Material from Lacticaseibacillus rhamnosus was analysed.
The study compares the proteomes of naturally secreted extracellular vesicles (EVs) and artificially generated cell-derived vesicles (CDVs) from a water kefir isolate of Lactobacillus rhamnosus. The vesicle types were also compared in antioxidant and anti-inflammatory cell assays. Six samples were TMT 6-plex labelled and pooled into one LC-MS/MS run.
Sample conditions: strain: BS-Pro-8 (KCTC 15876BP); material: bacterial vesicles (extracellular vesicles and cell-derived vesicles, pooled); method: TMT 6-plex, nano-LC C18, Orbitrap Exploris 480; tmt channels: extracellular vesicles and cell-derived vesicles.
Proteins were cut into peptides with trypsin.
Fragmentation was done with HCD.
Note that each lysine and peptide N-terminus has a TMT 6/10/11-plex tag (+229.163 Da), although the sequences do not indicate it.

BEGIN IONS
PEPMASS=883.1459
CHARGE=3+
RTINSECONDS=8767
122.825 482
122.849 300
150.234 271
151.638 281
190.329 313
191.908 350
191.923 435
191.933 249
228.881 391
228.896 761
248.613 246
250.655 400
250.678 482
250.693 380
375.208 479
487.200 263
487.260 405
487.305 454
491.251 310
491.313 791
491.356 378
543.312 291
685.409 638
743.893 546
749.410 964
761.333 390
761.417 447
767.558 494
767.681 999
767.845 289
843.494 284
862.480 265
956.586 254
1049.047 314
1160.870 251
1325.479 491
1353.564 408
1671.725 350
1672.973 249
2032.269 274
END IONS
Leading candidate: TLHYVLEESGQLWIPEM[Oxidation]K
Confidence: 90%
Runners-up: none
Cleavages seen: 5 of 17
From protein: 2,3-bisphosphoglycerate-dependent phosphoglycerate mutase (gpmA, A0A2A5L7N8)
Residues: 64-81
Species: Lacticaseibacillus rhamnosus
Precursor neutral mass: 2646.416 Da
Matched peaks: [(375.208, "y4++"), (543.312, "b7++"), (685.409, "y4-CH4SO+"), (743.893, "b11++"), (749.410, "y4+"), (843.494, "b5+"), (956.586, "b6+")]